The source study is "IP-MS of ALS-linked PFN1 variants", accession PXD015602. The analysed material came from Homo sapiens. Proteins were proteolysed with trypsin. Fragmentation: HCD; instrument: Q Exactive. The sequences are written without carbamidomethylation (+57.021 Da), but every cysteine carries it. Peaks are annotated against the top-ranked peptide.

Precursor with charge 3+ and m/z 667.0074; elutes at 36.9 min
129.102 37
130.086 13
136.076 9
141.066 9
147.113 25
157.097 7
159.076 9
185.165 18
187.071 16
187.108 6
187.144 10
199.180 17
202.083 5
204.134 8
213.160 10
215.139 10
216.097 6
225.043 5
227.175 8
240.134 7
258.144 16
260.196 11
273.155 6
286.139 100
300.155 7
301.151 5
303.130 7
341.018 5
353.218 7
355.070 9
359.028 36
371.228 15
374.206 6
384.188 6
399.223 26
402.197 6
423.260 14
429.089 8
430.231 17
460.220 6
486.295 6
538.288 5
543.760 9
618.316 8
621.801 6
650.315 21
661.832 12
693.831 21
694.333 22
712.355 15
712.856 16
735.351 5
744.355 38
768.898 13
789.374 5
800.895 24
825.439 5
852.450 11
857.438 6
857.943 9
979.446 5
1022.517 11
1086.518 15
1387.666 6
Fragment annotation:
| m/z | ion |
|---|---|
| 286.139 | b3 |
| 744.355 | y14^2+ |
| 129.102 | y1-H2O |
| 399.223 | b4 |
| 147.113 | y1 |
| 800.895 | y15^2+ |
| 694.333 | y13^2+ M+1 |
| 693.831 | y13^2+ |
| 650.315 | y12^2+ |
| 185.165 | internal-VI-CO |
| 199.180 | internal-II-CO |
| 187.071 | b2 |
| 258.144 | a3 |
| 712.856 | y14-CH4SO^2+ M+1 |
| 712.355 | y14-CH4SO^2+ |
| 371.228 | a4 |
| 1086.518 | y9 |
| 423.260 | y3 |
| 130.086 | y1-NH3 |
| 768.898 | y15-CH4SO^2+ |
| 661.832 | y13-CH4SO^2+ |
| 852.450 | y7 |
| 1022.517 | y9-CH4SO |
| 260.196 | y2 |
| 215.139 | internal-IT |
| 187.144 | internal-IT-CO |
| 213.160 | internal-VI |
| 857.943 | y16^2+ M+1 |
| 543.760 | y9^2+ |
| 136.076 | immonium Y |
| 159.076 | a2 |
| 618.316 | y12-CH4SO^2+ |
| 227.175 | internal-II |
| 303.130 | internal-TSGG |
| 157.097 | internal-GV |
| 857.438 | y16^2+ |
| 621.801 | y11^2+ |
| 187.108 | internal-VS |
| 301.151 | internal-SGGV |
| 825.439 | y16-CH4SO^2+ |
| 202.083 | internal-SGG |
| 735.351 | y14-H2O^2+ |
| 538.288 | y4 |
Interpretation: ADVIITSGGVSM[Oxidation]GEKDYLK
Estimated confidence: 99%
Mods: oxidation on M12; Formula: C86H143N21O31S; Precursor mass error: +1.2 ppm; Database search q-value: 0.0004; Protein's organism: Homo sapiens; Observed mass: 1998.000 Da; Residues whose order the peaks leave open: A1-D2, G9-V10, S11-M12, G13-K15